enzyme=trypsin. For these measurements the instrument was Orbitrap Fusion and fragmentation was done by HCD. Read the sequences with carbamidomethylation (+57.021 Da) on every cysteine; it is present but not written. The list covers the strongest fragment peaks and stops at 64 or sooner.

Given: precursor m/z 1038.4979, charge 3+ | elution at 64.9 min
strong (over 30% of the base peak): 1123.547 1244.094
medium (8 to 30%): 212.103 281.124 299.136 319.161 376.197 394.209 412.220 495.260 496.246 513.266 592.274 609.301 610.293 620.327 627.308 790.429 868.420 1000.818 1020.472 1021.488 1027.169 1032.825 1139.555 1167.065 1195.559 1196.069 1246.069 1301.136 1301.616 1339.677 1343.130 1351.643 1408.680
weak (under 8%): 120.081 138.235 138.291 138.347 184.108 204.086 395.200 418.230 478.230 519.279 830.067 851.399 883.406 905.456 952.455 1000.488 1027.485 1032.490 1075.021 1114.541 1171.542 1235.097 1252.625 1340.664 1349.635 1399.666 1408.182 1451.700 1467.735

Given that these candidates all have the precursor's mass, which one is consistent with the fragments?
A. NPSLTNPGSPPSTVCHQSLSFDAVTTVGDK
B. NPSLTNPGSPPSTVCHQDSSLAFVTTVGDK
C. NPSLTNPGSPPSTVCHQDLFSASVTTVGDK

A = NPSLTNPGSPPSTVCHQSLSFDAVTTVGDK. Compare the matched b and y ions: 25 for A, 21 for B and 21 for C.

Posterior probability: 99%
Assignments:
ion	m/z
immonium F	120.081
a_2	184.108
b_2	212.103
b_3-H2O	281.124
b_3	299.136
y_3	319.161
b_4-H2O	394.209
b_4-NH3	395.200
b_4	412.220
y_4	418.230
b_5-H2O	495.260
b_5-NH3	496.246
b_5	513.266
y_5	519.279
b_6-H2O	609.301
b_6-NH3	610.293
y_6	620.327
b_6	627.308
y_8	790.429
b_9-NH3	851.399
b_9	868.420
y_9	905.456
y_29+++	1000.488
y_29+++ isotope	1000.818
parent-H2O+++	1032.490
parent-NH3+++	1032.825
y_20++	1075.021
y_21-H2O++	1114.541
y_21++	1123.547
y_11	1139.555
y_22++	1167.065
y_23++	1195.559
y_23++ isotope	1196.069
y_24-H2O++	1235.097
y_24++	1244.094
y_12	1252.625
y_25++	1301.136
y_13	1339.677
y_26-NH3++	1343.130
y_26++	1351.643
y_27-NH3++	1399.666
y_27++	1408.182
y_27++ isotope	1408.680
y_28++	1451.700
y_14	1467.735